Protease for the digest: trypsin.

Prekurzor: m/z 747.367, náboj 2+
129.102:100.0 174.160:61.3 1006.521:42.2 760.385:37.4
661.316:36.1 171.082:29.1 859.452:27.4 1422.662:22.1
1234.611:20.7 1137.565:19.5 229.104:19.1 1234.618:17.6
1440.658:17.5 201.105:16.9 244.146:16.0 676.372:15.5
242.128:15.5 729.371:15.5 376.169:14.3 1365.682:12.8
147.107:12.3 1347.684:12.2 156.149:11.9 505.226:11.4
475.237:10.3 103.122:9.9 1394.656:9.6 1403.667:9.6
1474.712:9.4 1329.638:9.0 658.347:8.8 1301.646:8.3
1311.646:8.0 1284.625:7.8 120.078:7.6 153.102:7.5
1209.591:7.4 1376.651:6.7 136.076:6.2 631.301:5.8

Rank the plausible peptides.
* STAPMFVVGVNEDK: secure

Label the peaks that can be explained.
[(505.226, "y4+"), (661.316, "y6+"), (760.385, "y7+"), (859.452, "y8+"), (1006.521, "y9+"), (1137.565, "y10+"), (1234.611, "y11+"), (129.102, "y1-H2O+"), (376.169, "internal PMF"), (475.237, "internal PMFV")]

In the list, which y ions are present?
y4, y6, y7, y8, y9, y10 and y11.

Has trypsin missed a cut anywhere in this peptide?
No site was missed.

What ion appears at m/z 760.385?
Assignment for m/z 760.385: y7+, i.e. the last 7 residues (VGVNEDK), charge 1+.